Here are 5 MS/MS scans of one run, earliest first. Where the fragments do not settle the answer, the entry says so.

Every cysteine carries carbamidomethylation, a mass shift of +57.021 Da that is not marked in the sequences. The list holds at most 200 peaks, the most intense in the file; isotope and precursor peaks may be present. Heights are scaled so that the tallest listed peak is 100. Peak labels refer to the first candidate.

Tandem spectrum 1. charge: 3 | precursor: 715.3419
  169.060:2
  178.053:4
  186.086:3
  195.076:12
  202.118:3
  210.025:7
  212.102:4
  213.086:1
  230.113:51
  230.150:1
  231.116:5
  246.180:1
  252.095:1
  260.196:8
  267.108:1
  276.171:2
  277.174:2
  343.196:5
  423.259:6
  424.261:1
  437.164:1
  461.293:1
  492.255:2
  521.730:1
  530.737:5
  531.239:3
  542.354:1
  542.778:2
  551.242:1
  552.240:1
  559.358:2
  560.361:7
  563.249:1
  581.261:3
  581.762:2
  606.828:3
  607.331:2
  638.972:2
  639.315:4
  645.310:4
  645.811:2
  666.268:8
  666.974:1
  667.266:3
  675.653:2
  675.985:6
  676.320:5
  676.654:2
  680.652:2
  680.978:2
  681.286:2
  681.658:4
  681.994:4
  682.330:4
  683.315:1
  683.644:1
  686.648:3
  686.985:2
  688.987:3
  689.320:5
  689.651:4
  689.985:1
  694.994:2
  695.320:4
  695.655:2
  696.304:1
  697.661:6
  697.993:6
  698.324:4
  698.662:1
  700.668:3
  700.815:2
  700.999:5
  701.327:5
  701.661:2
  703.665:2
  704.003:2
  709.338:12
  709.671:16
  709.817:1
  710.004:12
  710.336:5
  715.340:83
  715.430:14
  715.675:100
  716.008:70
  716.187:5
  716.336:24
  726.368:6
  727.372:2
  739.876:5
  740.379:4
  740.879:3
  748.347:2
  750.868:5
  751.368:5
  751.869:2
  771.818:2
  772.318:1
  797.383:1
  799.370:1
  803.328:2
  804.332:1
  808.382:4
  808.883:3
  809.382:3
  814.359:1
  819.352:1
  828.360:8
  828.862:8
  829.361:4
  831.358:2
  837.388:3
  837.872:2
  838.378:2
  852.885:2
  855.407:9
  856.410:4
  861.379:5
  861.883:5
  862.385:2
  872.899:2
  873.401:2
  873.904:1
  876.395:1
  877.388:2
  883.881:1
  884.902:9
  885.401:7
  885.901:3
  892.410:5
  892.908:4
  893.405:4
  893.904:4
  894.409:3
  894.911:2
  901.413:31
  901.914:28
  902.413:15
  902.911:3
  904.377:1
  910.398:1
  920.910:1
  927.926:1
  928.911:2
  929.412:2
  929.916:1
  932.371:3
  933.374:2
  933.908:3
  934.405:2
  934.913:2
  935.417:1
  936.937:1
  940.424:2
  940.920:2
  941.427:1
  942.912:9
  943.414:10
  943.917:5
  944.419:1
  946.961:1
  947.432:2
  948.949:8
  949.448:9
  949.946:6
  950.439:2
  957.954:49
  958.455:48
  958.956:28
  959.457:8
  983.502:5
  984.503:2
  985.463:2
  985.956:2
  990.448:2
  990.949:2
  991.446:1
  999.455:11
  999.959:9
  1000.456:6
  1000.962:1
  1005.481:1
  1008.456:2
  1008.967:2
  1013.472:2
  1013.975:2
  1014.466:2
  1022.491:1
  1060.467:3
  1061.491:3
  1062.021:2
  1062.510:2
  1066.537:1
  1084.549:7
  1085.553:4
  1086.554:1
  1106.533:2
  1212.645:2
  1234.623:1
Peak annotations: y2 +LK 260.196, y3 +Y 423.259, y6 +SSE 726.368, y7 +E 855.407, y8 +K 983.502, y8++ 492.255, y9 +T 1084.549, y9++ 542.778, y10 +K 1212.645, y10++ 606.828, y12++ +HE 739.876, y13++ +D 797.383, y14++ +E[Cation:Na] 872.899, y15++ +G 901.413, y16++ +L 957.954, y16+++ 638.972, y17+++ +Q 681.658, b2 +TQ 230.113, b3 +L 343.196, b5 +GE[Cation:Na] 551.242, b6 +D 666.268, b7 +H 803.328, b8 +E 932.371, b9 +K 1060.467, b9++ 530.737, b10++ +T 581.261, b11++ +K 645.310, b15++ 861.379, b16++ +Y 942.912, b17++ +L 999.455, y9-H2O 1066.537, y15-H2O++ 892.410, y16-H2O++ 948.949, y17-NH3++ 1013.472, b2-H2O 212.102, b2-NH3 213.086, b9-H2O++ 521.730, b16-H2O++ 933.908, b17-H2O++ 990.448, a2 202.118, a8 904.377, parent-H2O+++ 709.338, parent+++ 715.340, internal-KT 230.150, internal-HE 267.108, internal-LGE[Cation:Na]D 437.164, b2 isotope 231.116, y3 isotope 424.261, b9++ isotope 531.239, b10++ isotope 581.762, y10++ isotope 607.331, b11++ isotope 645.811, b6 isotope 667.266, y17+++ isotope 681.994, y17+++ 2nd isotope 682.330, parent-H2O+++ isotope 709.671, parent-H2O+++ 2nd isotope 710.004, parent-H2O+++ 3rd isotope 710.336, parent+++ isotope 715.675, parent+++ 2nd isotope 716.008, y6 isotope 727.372, y12++ isotope 740.379, y12++ 2nd isotope 740.879, b7 isotope 804.332, y7 isotope 856.410, b15++ isotope 861.883, b15++ 2nd isotope 862.385, y14++ isotope 873.401, y14++ 2nd isotope 873.904, y15-H2O++ isotope 892.908, y15-H2O++ 2nd isotope 893.405, y15-H2O++ 3rd isotope 893.904, y15++ isotope 901.914, y15++ 2nd isotope 902.413, y15++ 3rd isotope 902.911, b8 isotope 933.374, b16-H2O++ isotope 934.405, b16-H2O++ 2nd isotope 934.913, b16-H2O++ 3rd isotope 935.417, b16++ isotope 943.414, b16++ 2nd isotope 943.917, b16++ 3rd isotope 944.419, y16-H2O++ isotope 949.448, y16-H2O++ 2nd isotope 949.946, y16-H2O++ 3rd isotope 950.439, y16++ isotope 958.455, y16++ 2nd isotope 958.956, y16++ 3rd isotope 959.457, y8 isotope 984.503, b17-H2O++ isotope 990.949, b17-H2O++ 2nd isotope 991.446, b17++ isotope 999.959, b17++ 2nd isotope 1000.456, b17++ 3rd isotope 1000.962, y17-NH3++ isotope 1013.975, y9 isotope 1085.553, y9 2nd isotope 1086.554
Interpretation: TQLGEDHEKTKESSEYLK with a sodium ion in place of a proton (+21.982 Da); the site is not settled [strong, 90%]

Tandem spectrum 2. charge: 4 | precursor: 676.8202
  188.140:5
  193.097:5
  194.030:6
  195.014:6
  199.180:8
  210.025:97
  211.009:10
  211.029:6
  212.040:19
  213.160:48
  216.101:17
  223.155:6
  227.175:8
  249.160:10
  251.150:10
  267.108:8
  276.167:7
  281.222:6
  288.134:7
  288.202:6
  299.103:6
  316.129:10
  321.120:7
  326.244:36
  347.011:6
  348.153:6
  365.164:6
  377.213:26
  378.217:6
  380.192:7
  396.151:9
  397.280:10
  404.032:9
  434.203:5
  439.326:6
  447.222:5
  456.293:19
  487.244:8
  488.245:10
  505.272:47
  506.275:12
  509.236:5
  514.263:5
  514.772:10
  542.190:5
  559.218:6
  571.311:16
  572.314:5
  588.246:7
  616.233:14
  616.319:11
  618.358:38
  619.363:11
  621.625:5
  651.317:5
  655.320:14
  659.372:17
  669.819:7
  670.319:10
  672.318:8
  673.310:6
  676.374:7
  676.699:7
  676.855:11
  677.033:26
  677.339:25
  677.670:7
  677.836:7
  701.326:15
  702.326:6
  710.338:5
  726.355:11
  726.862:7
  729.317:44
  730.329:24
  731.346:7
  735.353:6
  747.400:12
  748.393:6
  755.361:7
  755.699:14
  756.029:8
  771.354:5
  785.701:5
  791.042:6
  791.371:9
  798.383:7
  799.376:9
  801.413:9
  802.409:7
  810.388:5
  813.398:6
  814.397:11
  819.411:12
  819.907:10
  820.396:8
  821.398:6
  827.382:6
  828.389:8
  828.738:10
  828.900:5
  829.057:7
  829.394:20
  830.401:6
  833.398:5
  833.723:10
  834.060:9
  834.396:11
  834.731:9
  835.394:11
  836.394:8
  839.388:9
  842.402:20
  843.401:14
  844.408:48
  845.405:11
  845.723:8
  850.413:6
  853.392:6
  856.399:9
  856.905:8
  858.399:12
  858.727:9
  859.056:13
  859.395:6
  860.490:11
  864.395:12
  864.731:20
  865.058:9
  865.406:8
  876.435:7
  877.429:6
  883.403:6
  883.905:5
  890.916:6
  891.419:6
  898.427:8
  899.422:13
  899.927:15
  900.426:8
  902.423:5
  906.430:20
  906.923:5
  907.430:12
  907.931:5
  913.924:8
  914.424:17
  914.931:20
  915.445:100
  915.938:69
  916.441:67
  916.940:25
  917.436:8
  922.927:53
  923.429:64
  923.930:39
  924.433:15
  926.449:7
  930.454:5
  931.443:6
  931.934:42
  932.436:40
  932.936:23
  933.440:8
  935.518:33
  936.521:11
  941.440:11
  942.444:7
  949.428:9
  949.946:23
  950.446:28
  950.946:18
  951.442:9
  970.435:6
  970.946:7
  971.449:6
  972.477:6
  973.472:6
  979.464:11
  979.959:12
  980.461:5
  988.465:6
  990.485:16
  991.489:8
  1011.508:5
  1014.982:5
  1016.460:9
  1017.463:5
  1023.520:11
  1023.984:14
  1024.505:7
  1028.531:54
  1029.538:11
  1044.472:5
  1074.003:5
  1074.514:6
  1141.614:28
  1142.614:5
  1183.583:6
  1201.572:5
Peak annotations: y2 +TR 276.167, y3 +T 377.213, y4 +Q 505.272, y5 +L 618.358, y6 +E 747.400, y7 +E 876.435, y8 +N 990.485, y14++ 883.403, y15++ +P 931.934, y15+++ 621.625, y16++ +I 988.465, y19+++ +EEH 791.042, y21+++ +GY 864.395, b6 729.317, b6++ 365.164, b7 +I 842.402, y4-NH3 488.245, y8-H2O 972.477, y11-H2O++ 731.346, y15-H2O++ 922.927, y16-H2O++ 979.464, b16-H2O++ 970.435, a6 701.326, parent-H2O++++ 672.318, internal-EHI 380.192, internal-EEH 396.151, internal-EEHI 509.236, internal-YEEH 559.218, internal-PGQTRD 655.320, y3 isotope 378.217, y4 isotope 506.275, y5 isotope 619.363, a6 isotope 702.326, y19+++ isotope 791.371, b7 isotope 843.401, y21+++ isotope 864.731, y14++ isotope 883.905, y15-H2O++ isotope 923.429, y15-H2O++ 2nd isotope 923.930, y15-H2O++ 3rd isotope 924.433, y15++ isotope 932.436, y15++ 2nd isotope 932.936, y15++ 3rd isotope 933.440, y16-H2O++ isotope 979.959, y16-H2O++ 2nd isotope 980.461, y8 isotope 991.489
Interpretation: LGYEEHIPGQTRDW[Dioxidation]NEELQTTR [moderate, 80%] or none of these [very weak, 20%]

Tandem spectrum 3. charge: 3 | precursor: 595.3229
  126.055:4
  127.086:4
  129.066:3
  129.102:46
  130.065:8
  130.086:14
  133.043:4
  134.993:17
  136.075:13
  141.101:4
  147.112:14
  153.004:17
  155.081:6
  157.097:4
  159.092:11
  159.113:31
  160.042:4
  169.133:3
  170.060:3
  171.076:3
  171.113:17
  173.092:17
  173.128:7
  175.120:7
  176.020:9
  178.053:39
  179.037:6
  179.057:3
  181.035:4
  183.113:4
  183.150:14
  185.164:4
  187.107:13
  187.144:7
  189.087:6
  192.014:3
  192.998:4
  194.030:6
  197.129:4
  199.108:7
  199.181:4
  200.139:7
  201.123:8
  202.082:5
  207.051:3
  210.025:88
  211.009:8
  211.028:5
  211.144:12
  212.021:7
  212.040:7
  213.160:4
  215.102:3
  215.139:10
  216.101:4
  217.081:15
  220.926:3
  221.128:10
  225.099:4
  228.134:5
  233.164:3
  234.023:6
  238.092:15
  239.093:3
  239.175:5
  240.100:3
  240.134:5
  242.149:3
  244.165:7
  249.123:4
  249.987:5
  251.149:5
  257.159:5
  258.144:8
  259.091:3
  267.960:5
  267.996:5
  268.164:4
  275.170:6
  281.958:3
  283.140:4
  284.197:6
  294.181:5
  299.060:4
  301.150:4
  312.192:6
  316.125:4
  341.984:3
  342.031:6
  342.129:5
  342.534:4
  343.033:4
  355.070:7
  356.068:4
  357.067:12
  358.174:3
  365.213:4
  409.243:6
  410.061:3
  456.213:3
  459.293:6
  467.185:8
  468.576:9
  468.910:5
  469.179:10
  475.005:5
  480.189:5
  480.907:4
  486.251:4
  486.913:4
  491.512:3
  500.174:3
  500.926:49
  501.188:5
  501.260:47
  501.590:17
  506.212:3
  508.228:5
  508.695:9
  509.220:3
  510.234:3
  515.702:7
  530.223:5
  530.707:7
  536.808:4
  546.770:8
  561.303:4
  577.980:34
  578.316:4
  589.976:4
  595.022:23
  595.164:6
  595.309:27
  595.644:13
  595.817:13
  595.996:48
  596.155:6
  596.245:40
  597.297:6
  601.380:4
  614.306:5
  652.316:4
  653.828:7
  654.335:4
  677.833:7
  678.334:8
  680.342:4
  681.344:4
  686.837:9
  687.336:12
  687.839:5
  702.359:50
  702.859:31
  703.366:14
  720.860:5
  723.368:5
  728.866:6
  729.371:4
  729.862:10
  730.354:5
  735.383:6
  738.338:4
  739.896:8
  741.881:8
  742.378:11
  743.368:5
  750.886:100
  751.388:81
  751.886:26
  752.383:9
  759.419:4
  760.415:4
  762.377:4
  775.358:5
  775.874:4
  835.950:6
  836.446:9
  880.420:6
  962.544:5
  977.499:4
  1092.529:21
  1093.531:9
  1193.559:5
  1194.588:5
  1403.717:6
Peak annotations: y1 +K 147.112, y2 +Q 275.170, y4 +AL 459.293, y9 1092.529, y9++ 546.770, y10++ +T 597.297, y11++ +L 653.828, y12 +P 1403.717, y12++ 702.359, y13++ +P 750.886, y13+++ 500.926, y15++ +GL 835.950, b2 +LG 171.113, b3 +L 284.197, y1-H2O 129.102, y1-NH3 130.086, y2-H2O 257.159, y2-NH3 258.144, y13-H2O++ 741.881, y13-NH3++ 742.378, internal-GLP 268.164, internal-PLT-H2O 294.181, internal-PLT 312.192, internal-PPLT 409.243, y13+++ isotope 501.260, y13+++ 2nd isotope 501.590, y11++ isotope 654.335, y12++ isotope 702.859, y12++ 2nd isotope 703.366, y13++ isotope 751.388, y13++ 2nd isotope 751.886, y13++ 3rd isotope 752.383, y15++ isotope 836.446, y9 isotope 1093.531
Interpretation: LGLPPLTPEQQEALQK with a sodium ion in place of a proton (+21.982 Da); the site is not settled [strong, 90%]

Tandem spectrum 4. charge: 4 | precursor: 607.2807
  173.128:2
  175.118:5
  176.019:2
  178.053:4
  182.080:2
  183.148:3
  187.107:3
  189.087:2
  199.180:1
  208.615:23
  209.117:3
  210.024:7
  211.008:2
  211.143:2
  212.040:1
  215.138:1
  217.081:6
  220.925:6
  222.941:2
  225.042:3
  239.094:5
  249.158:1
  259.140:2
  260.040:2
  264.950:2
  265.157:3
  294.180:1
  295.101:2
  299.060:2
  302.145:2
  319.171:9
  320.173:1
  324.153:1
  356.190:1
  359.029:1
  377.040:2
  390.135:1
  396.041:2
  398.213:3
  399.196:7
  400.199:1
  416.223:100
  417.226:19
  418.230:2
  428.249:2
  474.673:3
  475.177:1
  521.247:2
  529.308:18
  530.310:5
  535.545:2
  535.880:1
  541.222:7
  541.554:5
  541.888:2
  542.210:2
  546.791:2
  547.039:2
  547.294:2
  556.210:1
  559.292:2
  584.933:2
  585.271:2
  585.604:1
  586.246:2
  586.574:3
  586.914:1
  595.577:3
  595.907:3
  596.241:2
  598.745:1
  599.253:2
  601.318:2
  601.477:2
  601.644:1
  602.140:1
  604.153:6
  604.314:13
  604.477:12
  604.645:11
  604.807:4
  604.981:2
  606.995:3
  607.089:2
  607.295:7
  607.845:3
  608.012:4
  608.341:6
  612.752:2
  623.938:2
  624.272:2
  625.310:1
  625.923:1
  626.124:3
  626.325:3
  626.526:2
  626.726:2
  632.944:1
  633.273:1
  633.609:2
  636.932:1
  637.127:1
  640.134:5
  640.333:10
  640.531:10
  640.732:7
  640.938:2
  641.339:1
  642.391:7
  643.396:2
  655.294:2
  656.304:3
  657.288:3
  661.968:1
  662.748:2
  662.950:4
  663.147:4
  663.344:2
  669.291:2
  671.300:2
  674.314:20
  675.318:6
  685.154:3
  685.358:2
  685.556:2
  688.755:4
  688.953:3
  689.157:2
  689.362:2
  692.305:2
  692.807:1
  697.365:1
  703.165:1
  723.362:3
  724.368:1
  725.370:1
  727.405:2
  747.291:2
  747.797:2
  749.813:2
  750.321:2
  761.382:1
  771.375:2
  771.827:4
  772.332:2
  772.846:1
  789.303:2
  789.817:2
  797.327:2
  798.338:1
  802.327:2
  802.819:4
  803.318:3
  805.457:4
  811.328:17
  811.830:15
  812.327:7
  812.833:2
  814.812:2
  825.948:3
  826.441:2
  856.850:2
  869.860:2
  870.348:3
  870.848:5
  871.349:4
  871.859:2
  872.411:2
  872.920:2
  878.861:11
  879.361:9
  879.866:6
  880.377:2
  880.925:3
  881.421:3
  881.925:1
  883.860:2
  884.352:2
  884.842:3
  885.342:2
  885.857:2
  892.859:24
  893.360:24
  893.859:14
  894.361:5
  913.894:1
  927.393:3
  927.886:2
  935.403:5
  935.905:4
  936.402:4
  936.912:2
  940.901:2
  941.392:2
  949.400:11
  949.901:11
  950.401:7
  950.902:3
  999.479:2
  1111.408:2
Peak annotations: y1 +R 175.118, y3 +GS 319.171, y4 +P 416.223, y4++ 208.615, y5 +L 529.308, y5++ 265.157, y6 +I 642.391, y7 +Y 805.457, y13++ 771.827, b4 428.249, b5 +M 559.292, b6 +D 674.314, b7 +P 771.375, b9 +ID 999.479, b14++ 811.328, b15++ +Y 892.859, b16++ +I 949.400, y3-NH3 302.145, y4-H2O 398.213, y4-NH3 399.196, b6-H2O 656.304, b6-NH3 657.288, b14-H2O++ 802.327, b14-NH3++ 802.819, b15-H2O++ 883.860, internal-PI-CO 183.148, internal-PI 211.143, y4++ isotope 209.117, y3 isotope 320.173, y4-NH3 isotope 400.199, y4 isotope 417.226, y4 2nd isotope 418.230, y5 isotope 530.310, y6 isotope 643.396, b6 isotope 675.318, y13++ isotope 772.332, b14-NH3++ isotope 803.318, b14++ isotope 811.830, b14++ 2nd isotope 812.327, b14++ 3rd isotope 812.833, b15++ isotope 893.360, b15++ 2nd isotope 893.859, b15++ 3rd isotope 894.361, b16++ isotope 949.901, b16++ 2nd isotope 950.401, b16++ 3rd isotope 950.902
Interpretation: KGLEMDPIDCTPPEYILPGSR and a calcium ion in place of two protons (+37.947 Da), position not fixed by the fragments [strong, 90%]

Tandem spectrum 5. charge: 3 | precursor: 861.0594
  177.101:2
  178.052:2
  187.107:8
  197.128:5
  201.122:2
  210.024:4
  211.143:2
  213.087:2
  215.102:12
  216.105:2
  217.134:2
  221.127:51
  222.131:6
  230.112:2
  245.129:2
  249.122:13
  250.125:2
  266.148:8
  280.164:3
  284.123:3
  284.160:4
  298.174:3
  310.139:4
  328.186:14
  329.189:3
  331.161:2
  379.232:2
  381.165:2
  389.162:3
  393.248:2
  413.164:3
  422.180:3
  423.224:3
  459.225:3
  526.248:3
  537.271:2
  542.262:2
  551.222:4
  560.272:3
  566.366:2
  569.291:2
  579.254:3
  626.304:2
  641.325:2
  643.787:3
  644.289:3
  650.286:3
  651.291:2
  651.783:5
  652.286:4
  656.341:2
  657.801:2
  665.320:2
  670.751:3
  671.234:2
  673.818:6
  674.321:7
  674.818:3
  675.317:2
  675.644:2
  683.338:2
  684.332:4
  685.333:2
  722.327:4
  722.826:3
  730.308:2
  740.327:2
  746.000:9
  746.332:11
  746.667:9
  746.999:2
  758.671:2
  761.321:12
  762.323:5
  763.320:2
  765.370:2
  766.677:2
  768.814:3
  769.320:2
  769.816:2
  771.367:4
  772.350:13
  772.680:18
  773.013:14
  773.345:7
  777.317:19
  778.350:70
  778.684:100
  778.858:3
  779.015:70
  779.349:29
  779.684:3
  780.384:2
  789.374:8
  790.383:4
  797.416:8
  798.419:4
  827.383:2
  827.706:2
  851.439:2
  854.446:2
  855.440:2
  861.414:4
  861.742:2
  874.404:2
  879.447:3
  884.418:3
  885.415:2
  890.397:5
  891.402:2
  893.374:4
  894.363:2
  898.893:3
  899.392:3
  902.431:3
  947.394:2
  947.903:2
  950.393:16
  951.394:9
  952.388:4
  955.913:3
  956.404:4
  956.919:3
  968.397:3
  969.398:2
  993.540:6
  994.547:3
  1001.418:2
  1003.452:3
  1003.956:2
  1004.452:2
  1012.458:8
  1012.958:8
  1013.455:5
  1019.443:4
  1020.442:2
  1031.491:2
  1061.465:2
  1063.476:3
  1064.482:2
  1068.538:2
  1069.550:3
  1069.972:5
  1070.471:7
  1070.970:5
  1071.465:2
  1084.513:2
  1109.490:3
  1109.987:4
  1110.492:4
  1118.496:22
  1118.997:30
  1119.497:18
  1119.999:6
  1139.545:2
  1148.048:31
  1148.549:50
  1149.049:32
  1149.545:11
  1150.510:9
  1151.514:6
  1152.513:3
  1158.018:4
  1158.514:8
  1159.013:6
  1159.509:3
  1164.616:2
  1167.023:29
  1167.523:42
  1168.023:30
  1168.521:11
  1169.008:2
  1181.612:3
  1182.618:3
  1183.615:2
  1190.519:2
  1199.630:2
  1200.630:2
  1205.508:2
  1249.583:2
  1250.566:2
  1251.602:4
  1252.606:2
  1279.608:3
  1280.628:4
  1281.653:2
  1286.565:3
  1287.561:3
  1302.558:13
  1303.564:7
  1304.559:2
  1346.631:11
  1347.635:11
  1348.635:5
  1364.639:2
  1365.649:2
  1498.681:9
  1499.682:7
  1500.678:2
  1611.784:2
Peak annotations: no assignments
Interpretation: no peptide assigned

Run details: The study's record names Homo sapiens and Mus musculus. The proteins had been digested by trypsin. Tandem mass spectra were obtained on Q Exactive.